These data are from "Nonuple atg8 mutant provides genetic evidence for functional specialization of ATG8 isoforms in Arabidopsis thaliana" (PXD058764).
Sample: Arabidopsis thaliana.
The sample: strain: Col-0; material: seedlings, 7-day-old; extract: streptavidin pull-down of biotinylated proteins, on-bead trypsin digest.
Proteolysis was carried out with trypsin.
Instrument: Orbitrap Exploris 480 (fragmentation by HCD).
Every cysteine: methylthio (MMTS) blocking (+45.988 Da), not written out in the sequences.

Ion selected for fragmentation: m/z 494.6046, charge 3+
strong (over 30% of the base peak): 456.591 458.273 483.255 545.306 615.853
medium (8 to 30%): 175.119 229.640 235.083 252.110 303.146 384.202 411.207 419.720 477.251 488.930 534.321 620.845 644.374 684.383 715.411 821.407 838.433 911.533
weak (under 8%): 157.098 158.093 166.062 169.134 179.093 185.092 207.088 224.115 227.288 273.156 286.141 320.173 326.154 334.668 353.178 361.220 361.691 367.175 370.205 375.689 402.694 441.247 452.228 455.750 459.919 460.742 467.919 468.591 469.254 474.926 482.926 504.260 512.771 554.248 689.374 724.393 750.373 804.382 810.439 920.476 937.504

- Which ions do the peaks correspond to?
  internal SP-CO (157.098) | y1-NH3 (158.093) | y1 (175.119) | internal SP (185.092) | a2 (224.115) | y4++ (229.640) | b2-NH3 (235.083) | b2 (252.110) | y5++ (273.156) | b4++ (286.141) | internal YR (320.173) | b5-NH3++ (326.154) | b5++ (334.668) | y3 (361.220) | b6-NH3++ (375.689) | b6++ (384.202) | b7-NH3++ (411.207) | b7++ (419.720) | y4-NH3 (441.247) | y12+++ (456.591) | y4 (458.273) | b8-NH3++ (460.742) | b8++ (469.254) | p-NH3+++ (488.930) | b9-NH3++ (504.260) | b9++ (512.771) | y10++ (534.321) | y5 (545.306) | b4-NH3 (554.248) | y11++ (615.853) | y6 (644.374) | y12++ (684.383) | y7 (715.411) | b6-NH3 (750.373) | a7 (810.439) | b7-NH3 (821.407) | b7 (838.433) | y9 (911.533) | b8-NH3 (920.476) | b8 (937.504)

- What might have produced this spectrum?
  - NHYRPVAVSPSVR (confident)